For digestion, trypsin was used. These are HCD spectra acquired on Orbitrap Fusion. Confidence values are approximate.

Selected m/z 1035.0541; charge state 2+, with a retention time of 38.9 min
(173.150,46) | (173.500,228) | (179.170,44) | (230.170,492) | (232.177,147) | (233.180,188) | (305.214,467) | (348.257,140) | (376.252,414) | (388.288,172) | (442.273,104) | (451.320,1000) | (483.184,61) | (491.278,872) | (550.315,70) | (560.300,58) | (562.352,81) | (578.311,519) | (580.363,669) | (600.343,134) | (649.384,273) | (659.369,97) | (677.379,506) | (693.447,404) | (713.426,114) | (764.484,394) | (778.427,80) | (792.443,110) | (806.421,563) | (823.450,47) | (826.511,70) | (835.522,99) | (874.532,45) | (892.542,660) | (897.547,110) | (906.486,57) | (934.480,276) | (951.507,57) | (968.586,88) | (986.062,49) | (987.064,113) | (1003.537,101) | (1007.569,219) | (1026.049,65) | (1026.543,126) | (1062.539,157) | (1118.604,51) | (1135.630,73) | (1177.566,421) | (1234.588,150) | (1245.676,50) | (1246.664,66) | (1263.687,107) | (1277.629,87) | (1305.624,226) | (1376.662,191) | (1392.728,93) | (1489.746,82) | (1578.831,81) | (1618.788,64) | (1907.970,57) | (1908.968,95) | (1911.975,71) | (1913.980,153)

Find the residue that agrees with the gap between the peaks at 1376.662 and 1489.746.
The gap amounts to 113.084; the matching residue is leucine or isoleucine (L/I) at residue mass 113.084.

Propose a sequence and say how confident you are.
[TMTpro]-ADSVEQQDGAALEK[TMTpro] (confidence 99%)

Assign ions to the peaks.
{"451.320": "y1", "491.278": "b2", "580.363": "y2", "892.542": "y6", "806.421": "b5", "578.311": "b3", "677.379": "b4", "305.214": "cleaved tag", "1177.566": "b8", "376.252": "b1", "693.447": "y3", "764.484": "y4", "934.480": "b6", "649.384": "a4", "1305.624": "b10", "1007.569": "y7", "1376.662": "b11", "1062.539": "b7", "1234.588": "b9", "348.257": "a1", "1026.543": "p-17^2", "1263.687": "y9", "835.522": "y5", "659.369": "b4-18", "1392.728": "y10", "1277.629": "a10", "1489.746": "b12", "562.352": "y2-18", "1578.831": "y12", "778.427": "a5", "1135.630": "y8", "550.315": "a3", "1246.664": "y9-17", "1026.049": "p-18^2", "1618.788": "b13", "560.300": "b3-18", "906.486": "a6", "1118.604": "y8-17", "1245.676": "y9-18", "874.532": "y6-18"}

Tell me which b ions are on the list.
b1, b2, b3, b4, b5, b6, b7, b8, b9, b10, b11, b12 and b13.

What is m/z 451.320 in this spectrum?
The ion y1 accounts for m/z 451.320: the last residue (K), charge 1+.